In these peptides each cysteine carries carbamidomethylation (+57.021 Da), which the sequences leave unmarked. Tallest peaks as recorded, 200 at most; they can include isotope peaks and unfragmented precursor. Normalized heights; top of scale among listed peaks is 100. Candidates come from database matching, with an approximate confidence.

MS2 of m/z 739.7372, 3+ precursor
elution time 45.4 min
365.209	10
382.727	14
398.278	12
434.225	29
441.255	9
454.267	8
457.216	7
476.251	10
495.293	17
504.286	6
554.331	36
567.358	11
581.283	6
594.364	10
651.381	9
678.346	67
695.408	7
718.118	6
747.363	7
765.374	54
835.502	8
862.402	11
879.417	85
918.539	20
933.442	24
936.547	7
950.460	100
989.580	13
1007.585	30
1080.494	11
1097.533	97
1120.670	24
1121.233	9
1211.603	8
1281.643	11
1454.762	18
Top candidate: AGLALQPIATALFANSPFTEGK (near certain)
Elemental formula: C102H161N25O30 | Calculated monoisotopic mass: 2216.1841 Da | Intensity explained: 81%
Fragment assignments: 434.225 = y4, 454.267 = PIATA internal, 554.331 = b6, 581.283 = y5, 651.381 = b7, 678.346 = y6, 747.363 = y7-H2O, 765.374 = y7, 835.502 = b9, 862.402 = y8-NH3, 879.417 = y8, 918.539 = b10-H2O, 933.442 = y9-NH3, 936.547 = b10, 950.460 = y9, 989.580 = b11-H2O, 1007.585 = b11, 1080.494 = y10-NH3, 1097.533 = y10, 1120.670 = b12, 1281.643 = y12

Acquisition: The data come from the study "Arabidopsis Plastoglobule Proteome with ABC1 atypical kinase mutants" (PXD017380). The sample originates from Arabidopsis thaliana. Sample conditions: strain: Col-0; time: 2.5 weeks growth; medium: soil, 16 hour photoperiod. The protein sample was treated with trypsin for digestion. What were the spectra measured on? Q Exactive.